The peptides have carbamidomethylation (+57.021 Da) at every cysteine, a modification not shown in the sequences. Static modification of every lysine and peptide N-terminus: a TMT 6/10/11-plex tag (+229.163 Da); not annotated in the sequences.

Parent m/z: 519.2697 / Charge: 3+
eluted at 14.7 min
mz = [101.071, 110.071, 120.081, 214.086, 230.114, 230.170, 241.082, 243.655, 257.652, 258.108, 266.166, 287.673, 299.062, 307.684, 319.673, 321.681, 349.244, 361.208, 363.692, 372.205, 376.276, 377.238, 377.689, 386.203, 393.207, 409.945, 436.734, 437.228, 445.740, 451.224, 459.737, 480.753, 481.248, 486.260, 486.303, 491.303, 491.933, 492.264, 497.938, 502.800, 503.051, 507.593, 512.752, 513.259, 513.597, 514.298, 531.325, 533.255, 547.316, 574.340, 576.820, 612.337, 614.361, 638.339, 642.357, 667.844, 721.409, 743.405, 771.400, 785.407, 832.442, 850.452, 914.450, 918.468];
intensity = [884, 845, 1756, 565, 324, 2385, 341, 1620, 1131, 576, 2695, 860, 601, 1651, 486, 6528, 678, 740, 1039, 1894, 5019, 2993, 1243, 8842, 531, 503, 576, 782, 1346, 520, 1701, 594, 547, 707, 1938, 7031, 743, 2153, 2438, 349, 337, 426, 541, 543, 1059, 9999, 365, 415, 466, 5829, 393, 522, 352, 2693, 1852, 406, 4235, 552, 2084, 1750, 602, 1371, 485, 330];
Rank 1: FHQEFM(ox)DK (0.99)
Mods: oxidation on M6
Elemental formula: C65[13C]8H108N14[15N]2O19S
Calculated mass: 1554.7906 Da
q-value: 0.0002
Species: Chaetomium thermophilum
Precursor neutral mass: 1554.787 Da
Identified fragments:
y1 376.276
y2 491.303
y3 638.339
y3^2+ 319.673
y4 785.407
y4^2+ 393.207
y5 914.450
b1 377.238
b2 514.298
b2^2+ 257.652
b3 642.357
b3^2+ 321.681
b4 771.400
b4^2+ 386.203
b5 918.468
b5^2+ 459.737
b6^2+ 533.255
y3-64 574.340
y3-64^2+ 287.673
y4-64 721.409
y4-64^2+ 361.208
y5-64 850.452
y6-18^2+ 512.752
b4-17^2+ 377.689
b5-17^2+ 451.224
a1 349.244
a2 486.303
a3 614.361
a4 743.405
prec-64^3+ 497.938
prec-17^3+ 513.597
int(QE-28) 230.114
int(QE) 258.108
immonium Q 101.071
immonium H 110.071
immonium F 120.081
cleaved tag 230.170

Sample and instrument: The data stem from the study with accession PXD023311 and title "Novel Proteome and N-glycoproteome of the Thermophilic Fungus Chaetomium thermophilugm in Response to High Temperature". Species: Thermochaetoides thermophila. Conditions of this sample: strain: CGMCC 3.17990; material: mycelium; medium: CCM medium; time: 3 days growth; temperature: 30, 50 and 55 °C mixed in one TMT set; fraction: 15. The peptides result from digestion with trypsin. These are HCD spectra acquired on Q Exactive Plus.